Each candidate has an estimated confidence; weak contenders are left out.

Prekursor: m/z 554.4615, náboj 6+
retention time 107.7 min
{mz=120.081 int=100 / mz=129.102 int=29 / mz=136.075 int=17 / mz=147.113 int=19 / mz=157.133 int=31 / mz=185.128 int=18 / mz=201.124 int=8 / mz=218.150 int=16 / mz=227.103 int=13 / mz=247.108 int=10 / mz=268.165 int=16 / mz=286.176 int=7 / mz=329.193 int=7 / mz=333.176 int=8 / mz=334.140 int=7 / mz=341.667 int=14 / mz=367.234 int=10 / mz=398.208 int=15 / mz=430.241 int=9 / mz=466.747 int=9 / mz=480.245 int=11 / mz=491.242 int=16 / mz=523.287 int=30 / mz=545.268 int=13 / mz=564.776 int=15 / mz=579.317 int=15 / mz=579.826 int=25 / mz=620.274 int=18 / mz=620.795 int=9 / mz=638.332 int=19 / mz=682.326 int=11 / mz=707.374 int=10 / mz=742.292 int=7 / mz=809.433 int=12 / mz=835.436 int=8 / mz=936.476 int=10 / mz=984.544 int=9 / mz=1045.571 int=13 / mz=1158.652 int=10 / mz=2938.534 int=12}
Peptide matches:
* LKEREEFLIPIYHQVAVQFADLHDTPGR, probability 90%
Mods: none; Mass error: -1.6 ppm; Explained intensity: 49%; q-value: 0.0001; Source protein: Acetyl-CoA carboxylase 1 (ACACA, Q13085); Order not fixed by the main ion series: L1-F7, P10-Q18, A20-D21, P26-R28
Peaks accounted for: imm. F at 120.081; b8++ at 523.287; b9++ at 579.826; imm. Y at 136.075; y9++ at 491.242; y7++ at 398.208; y10++ at 564.776; y6++ at 341.667; b8 at 1045.571; y5 at 545.268; y6 at 682.326; b9 at 1158.652; y4 at 430.241; b7++ at 466.747; y3 at 329.193; int FAD at 334.140

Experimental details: The sample was taken from Homo sapiens. The sample: strain: MDA-MB-231; material: cell lysate; extract: RNA pull-down with biotinylated antisense probe, on-bead tryptic digest. Digestion protease: trypsin. Acquired on Orbitrap Exploris 480 with HCD.